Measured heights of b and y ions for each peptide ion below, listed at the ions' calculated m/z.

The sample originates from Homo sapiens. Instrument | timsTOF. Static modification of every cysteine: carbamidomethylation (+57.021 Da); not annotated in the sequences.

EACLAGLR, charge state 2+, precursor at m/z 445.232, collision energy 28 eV
288.203	12	y2
345.224	24	y3
361.118	13	b3
416.262	100	y4
474.202	12	b4
529.346	93	y5
602.260	5	b6
689.376	29	y6
715.344	8	b7
760.413	7	y7

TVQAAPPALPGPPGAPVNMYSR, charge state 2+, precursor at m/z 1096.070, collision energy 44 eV
201.123	38	b2
400.219	35	b4
471.256	62	b5
556.255	17	y4
568.309	45	b6
670.298	28	y5
736.399	15	b8
849.483	100	b9
866.419	23	y7
946.536	29	b10
1003.557	13	b11
1091.530	24	y10
1188.583	31	y11
1325.721	30	b15
1342.657	43	y13
1455.741	26	y14
1623.831	21	y16

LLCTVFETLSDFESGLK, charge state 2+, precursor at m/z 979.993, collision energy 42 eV
863.433	97	b7
882.420	77	y8
995.504	37	y9
1225.595	100	y11
1372.663	67	y12
1555.735	53	b13

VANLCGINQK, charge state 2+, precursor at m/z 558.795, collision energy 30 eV
275.171	8	y2
285.156	27	b3
389.214	6	y3
398.240	16	b4
502.298	9	y4
558.270	8	b5
559.320	84	y5
615.292	4	b6
719.350	100	y6
728.376	4	b7
832.435	21	y7
842.419	11	b8
946.477	32	y8
970.477	5	b9
1017.515	5	y9

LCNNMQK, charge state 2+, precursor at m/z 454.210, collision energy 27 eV
274.122	24	b2
275.171	24	y2
406.212	16	y3
502.208	42	b4
520.255	11	y4
633.248	39	b5
634.298	51	y5
761.307	26	b6
794.328	100	y6

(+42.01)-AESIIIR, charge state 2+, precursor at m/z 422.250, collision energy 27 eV
243.098	46	b2
288.203	70	y2
401.287	58	y3
443.214	20	b4
514.371	35	y4
601.403	100	y5
730.446	57	y6

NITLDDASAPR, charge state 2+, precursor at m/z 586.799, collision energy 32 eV
228.134	16	b2
272.172	13	y2
329.182	16	b3
343.209	24	y3
430.241	17	y4
442.266	9	b4
501.278	56	y5
557.293	9	b5
616.305	35	y6
672.320	8	b6
731.332	71	y7
830.389	4	b8
844.416	14	y8
901.426	6	b9
945.464	100	y9
1058.548	5	y10

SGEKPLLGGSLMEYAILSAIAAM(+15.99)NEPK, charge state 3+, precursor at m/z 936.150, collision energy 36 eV
244.166	52	y2
402.198	44	b4
487.251	35	y4
580.803	25	y11 2+
634.286	47	y5
650.334	62	b13 2+
672.863	38	y13 2+
705.324	44	y6
725.419	45	b7
731.866	55	b14 2+
767.385	100	b15 2+
776.361	30	y7
823.927	55	b16 2+
880.469	64	b17 2+
889.445	49	y8
923.985	64	b18 2+
960.482	31	y9
1016.045	72	b20 2+
1047.514	44	y10
1051.564	67	b21 2+
1160.598	24	y11
1160.600	24	b23 2+
1170.619	46	b12
1282.143	35	b25 2+
1299.661	32	b13
1533.762	20	b15

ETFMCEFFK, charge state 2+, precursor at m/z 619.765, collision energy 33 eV
294.181	44	y2
378.166	28	b3
441.250	38	y3
509.206	15	b4
570.292	45	y4
669.237	13	b5
730.323	100	y5
798.280	18	b6
861.363	44	y6
1008.432	44	y7
1092.417	16	b8
1109.479	10	y8

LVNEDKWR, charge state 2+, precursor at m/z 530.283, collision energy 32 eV
361.198	18	y2
489.293	57	y3
604.320	66	y4
733.363	68	y5
847.406	100	y6
946.474	19	y7

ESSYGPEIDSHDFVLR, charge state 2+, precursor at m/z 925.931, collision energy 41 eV
304.114	100	b3
750.294	61	b7
873.458	78	y7
978.405	64	b9
988.485	64	y8
1464.591	54	b13

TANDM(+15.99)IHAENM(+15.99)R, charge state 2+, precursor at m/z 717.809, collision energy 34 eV
402.162	84	b4
436.197	66	y3
549.197	55	b5
565.240	100	y4
636.277	71	y5
662.281	85	b6
773.336	32	y6
870.377	57	b8
886.420	78	y7
999.420	41	b9
1033.455	33	y8

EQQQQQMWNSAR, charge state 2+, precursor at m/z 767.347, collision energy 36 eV
258.108	61	b2
447.231	100	y4
633.310	79	y5
764.351	30	y6
892.409	54	y7
901.383	56	b7
1020.468	42	y8
1148.527	49	y9
1276.585	36	y10

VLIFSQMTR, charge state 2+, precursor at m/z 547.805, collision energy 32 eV
213.160	8	b2
276.167	6	y2
326.244	8	b3
407.207	5	y3
535.266	22	y4
560.344	7	b5
622.298	86	y5
688.403	2	b6
769.366	100	y6
819.443	4	b7
882.450	82	y7
995.534	17	y8